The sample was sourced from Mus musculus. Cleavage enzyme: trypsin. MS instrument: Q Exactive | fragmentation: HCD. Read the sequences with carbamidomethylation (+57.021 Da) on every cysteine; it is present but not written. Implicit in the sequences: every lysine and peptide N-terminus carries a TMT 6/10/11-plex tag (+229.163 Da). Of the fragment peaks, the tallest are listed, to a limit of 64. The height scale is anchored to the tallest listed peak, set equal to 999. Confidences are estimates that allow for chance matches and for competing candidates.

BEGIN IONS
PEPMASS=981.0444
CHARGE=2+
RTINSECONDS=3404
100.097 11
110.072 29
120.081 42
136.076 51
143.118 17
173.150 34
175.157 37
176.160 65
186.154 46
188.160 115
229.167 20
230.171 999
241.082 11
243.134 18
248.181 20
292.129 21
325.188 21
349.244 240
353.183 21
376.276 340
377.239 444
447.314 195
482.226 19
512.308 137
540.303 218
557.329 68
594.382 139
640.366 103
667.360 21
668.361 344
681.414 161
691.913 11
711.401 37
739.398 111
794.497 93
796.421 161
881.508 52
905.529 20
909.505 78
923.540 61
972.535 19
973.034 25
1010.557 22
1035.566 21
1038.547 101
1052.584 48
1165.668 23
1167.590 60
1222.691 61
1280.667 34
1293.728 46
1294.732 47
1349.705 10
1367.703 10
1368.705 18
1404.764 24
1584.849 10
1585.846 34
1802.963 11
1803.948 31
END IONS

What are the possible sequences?
FYQAGLEELSFAK - 0.99

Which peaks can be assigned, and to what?
376.276 is y1; 447.314 is y2; 594.382 is y3; 681.414 is y4; 794.497 is y5; 923.540 is y6; 1052.584 is y7; 1165.668 is y8; 1222.691 is y9; 1293.728 is y10; 711.401 is y11++; 1584.849 is y12; 377.239 is b1; 540.303 is b2; 668.361 is b3; 739.398 is b4; 796.421 is b5; 909.505 is b6; 1038.547 is b7; 1167.590 is b8; 1280.667 is b9; 1367.703 is b10; 905.529 is y6-H2O; 1035.566 is y7-NH3; 1404.764 is y11-NH3; 1349.705 is b10-H2O; 349.244 is a1; 512.308 is a2; 640.366 is a3; 881.508 is a6; 1010.557 is a7; 972.535 is precursor-NH3++; 243.134 is int(LE); 292.129 is int(YQ); 120.081 is F immonium; 136.076 is Y immonium; 230.171 is cleaved tag; 973.034 is precursor-NH3++ iso1; 1294.732 is y10 iso1

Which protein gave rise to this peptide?
Serpin B8 (Serpinb8, O08800), residues 111 to 123.

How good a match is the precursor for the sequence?
With a calculated m/z of 981.0429, the error comes to +1.6 ppm.

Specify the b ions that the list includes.
b1, b2, b3, b4, b5, b6, b7, b8, b9 and b10.

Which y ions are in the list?
y1, y2, y3, y4, y5, y6, y7, y8, y9, y10, y11 and y12.